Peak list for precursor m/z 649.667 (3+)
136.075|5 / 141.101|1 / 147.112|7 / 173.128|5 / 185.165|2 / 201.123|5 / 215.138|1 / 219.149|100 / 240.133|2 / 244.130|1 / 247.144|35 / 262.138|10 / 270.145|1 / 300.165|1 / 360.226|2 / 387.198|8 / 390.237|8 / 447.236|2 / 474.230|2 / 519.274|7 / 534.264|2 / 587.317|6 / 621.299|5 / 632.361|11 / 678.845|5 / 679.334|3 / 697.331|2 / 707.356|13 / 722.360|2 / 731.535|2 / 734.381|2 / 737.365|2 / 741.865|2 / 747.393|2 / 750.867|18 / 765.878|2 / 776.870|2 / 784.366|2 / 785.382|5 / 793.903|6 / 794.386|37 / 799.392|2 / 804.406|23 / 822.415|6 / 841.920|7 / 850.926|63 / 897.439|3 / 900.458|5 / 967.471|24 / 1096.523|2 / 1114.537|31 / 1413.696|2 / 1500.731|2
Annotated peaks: y1 (147.112) | y2 (262.138) | y3 (390.237) | y4 (519.274) | y5 (632.361) | y6 (747.393) | y7 (804.406) | y8 (967.471) | y9 (1114.537) | y10^2 (678.845) | y11 (1413.696) | y11^2 (707.356) | y12 (1500.731) | y12^2 (750.867) | y13^2 (794.386) | y14^2 (850.926) | y15^2 (900.458) | b2 (247.144) | b3 (360.226) | y2-18 (244.130) | y9-18 (1096.523) | y12-18^2 (741.865) | y13-18^2 (785.382) | y14-18^2 (841.920) | a2 (219.149) | int. LS-28 (173.128) | int. LS (201.123) | int. GK[GG] (300.165) | int. SGK[GG] (387.198) | int. GK[GG]F (447.236) | int. SSGK[GG] (474.230) | int. SGK[GG]F (534.264) | imm. Y (136.075)
Likeliest peptide: FVLSSGK[GG]FYGDLEKDK
Match confidence: 0.99
PTMs: a diglycine remnant of ubiquitin on K7; Elemental formula: C89H135N21O28; Calculated mass: 1945.9785 Da; Intensity explained: 89%; Bonds covered: 15 of 15; From protein: Calreticulin (Calr, P14211); Protein's organism: Mus musculus

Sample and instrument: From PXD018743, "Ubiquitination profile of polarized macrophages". Species: Mus musculus. The sample: material: macrophages; treatment: interleukin-4; extract: K-ε-GG ubiquitin remnant peptide enrichment. Protein cleavage by trypsin. Instrument: Q Exactive; fragmentation: HCD.